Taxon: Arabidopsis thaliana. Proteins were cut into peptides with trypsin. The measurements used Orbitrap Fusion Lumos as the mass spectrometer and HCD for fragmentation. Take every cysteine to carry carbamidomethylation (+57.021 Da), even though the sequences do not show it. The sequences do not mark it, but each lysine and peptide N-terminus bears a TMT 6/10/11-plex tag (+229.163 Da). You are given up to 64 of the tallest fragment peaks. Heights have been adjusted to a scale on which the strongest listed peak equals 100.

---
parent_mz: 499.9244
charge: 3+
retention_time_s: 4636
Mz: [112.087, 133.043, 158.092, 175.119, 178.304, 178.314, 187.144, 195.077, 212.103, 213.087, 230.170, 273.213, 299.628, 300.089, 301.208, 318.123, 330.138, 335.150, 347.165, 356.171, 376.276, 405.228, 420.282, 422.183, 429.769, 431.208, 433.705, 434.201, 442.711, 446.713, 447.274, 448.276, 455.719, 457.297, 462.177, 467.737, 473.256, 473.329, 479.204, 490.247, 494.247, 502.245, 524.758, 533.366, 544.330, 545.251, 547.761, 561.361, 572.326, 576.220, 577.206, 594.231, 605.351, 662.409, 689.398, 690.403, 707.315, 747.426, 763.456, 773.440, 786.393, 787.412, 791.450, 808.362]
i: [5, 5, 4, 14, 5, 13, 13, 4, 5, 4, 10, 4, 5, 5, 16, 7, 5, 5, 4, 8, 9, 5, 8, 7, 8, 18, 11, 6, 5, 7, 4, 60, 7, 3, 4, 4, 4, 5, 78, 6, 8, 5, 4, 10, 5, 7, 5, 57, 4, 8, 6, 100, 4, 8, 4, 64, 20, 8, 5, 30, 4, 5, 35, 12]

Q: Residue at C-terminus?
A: R (arginine).

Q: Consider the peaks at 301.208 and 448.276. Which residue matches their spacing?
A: Gap: 147.068 | Match: phenylalanine (F) | Residue mass: 147.068

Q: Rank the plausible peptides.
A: AFLETLDGSCR
Match confidence: almost certain, 99%
Also possible: none close

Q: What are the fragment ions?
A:
112.087,immonium R-NH3
133.043,immonium C(cam)
158.092,y1-NH3
175.119,y1
230.170,tag ion
273.213,a1
301.208,b1
318.123,y2-NH3
335.150,y2
420.282,a2
422.183,y3
448.276,b2
462.177,y4-NH3
479.204,y4
494.247,parent-NH3+++
533.366,a3
561.361,b3
576.220,y5-H2O
577.206,y5-NH3
594.231,y5
662.409,a4
690.403,b4
707.315,y6
763.456,a5
773.440,b5-H2O
791.450,b5
808.362,y7